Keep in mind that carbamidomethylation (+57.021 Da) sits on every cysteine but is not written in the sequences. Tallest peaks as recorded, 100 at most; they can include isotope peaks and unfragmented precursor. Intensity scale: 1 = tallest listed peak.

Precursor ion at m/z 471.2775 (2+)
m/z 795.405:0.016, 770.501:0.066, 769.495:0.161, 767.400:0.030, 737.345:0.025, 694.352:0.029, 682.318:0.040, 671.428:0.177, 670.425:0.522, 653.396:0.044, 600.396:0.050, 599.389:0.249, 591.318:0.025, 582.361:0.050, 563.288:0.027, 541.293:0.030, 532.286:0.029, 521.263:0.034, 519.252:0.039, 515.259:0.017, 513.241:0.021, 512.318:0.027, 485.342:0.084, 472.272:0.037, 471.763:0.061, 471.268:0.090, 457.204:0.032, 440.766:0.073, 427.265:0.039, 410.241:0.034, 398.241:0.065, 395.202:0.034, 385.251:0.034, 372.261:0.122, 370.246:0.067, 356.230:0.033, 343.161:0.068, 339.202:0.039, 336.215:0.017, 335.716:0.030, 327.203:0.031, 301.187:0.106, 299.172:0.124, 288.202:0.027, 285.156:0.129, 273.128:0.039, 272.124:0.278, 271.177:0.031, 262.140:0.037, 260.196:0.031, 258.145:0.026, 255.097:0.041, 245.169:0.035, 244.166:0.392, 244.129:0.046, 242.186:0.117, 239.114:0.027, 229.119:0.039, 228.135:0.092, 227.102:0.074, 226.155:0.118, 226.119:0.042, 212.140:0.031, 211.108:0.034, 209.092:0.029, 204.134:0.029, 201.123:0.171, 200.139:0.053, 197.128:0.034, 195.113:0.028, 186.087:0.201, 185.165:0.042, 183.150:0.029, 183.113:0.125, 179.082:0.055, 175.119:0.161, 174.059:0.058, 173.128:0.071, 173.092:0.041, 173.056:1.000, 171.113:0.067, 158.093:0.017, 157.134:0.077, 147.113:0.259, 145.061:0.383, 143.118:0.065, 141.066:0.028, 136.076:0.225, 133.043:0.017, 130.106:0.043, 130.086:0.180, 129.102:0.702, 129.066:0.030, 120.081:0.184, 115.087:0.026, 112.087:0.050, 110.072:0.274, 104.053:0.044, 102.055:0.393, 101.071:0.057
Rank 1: (carb)-EVANLKPK - secure, 99%
Chemical formula: C41H72N12O13; Calculated monoisotopic mass: 940.5342 Da; Matched intensity: 68%; Bonds covered: 7 of 7; Protein match: Transcription elongation factor SPT5 (SUPT5H, O00267); Position in protein: 269-276; Taxon: Homo sapiens; Measured neutral mass: 940.540 Da
Fragment annotation: 102.055 [immonium E], 129.102 [y1-H2O+], 130.086 [y1-NH3+], 130.106 [y1-H2O+ isotope], 143.118 [internal-VA-CO], 145.061 [a1+], 147.113 [y1+], 158.093 [internal-AN-CO], 171.113 [internal-VA], 173.056 [b1+], 174.059 [b1+ isotope], 186.087 [internal-AN], 200.139 [internal-NL-CO], 226.155 [y2-H2O+], 228.135 [internal-NL], 242.186 [internal-LK], 244.129 [a2+], 244.166 [y2+], 245.169 [y2+ isotope], 272.124 [b2+], 273.128 [b2+ isotope], 285.156 [internal-VAN], 299.172 [internal-ANL], 327.203 [y6-NH3++], 335.716 [y6++], 336.215 [y6++ isotope], 343.161 [b3+], 356.230 [internal-NLK], 372.261 [y3+], 385.251 [y7++], 398.241 [internal-VANL], 427.265 [internal-ANLK], 457.204 [b4+], 485.342 [y4+], 582.361 [y5-NH3+], 599.389 [y5+], 600.396 [y5+ isotope], 653.396 [y6-NH3+], 670.425 [y6+], 671.428 [y6+ isotope], 769.495 [y7+], 770.501 [y7+ isotope]

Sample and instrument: The sample was prepared from Homo sapiens. Experimental condition: material: cell line; strain: KURAMOCHI. Proteins were digested with trypsin. Fragmentation mode: HCD.